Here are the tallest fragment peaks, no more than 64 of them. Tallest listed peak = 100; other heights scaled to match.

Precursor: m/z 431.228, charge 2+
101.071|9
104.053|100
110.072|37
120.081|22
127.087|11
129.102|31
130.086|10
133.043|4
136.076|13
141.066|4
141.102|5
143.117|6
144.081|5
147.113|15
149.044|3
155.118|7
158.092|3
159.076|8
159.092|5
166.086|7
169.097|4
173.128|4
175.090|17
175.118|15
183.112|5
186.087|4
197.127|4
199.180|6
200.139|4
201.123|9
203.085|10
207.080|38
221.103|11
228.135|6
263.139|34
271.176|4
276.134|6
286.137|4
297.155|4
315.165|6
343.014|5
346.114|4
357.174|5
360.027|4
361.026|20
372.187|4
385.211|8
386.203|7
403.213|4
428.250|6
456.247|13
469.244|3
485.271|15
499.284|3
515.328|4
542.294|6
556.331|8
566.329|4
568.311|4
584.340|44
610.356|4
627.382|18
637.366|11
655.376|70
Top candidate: KADIGVAMG (very high, 99%)
Share of listed intensity explained: 45% | Cleavages seen: 6 of 8 | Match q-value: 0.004 | Measured neutral mass: 860.441 Da
Peak annotations:
ion	m/z
imm. M	104.053
b7	655.376
b6	584.340
y2	207.080
a7	627.382
b5	485.271
b7-H2O	637.366
internal DIGV	385.211
b4	428.250
b3	315.165
internal GVA	228.135
internal ADIG	357.174
b2-NH3	183.112
internal DIG	286.137
b3-H2O	297.155
b2	200.139
b6-H2O	566.329

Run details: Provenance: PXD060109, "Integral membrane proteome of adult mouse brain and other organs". Organism(s): Mus musculus. Conditions of this sample: genotype: wild type; material: kidney; extract: integral membrane fraction (carbonate-extracted); time: adult. The enzyme used for digestion was trypsin.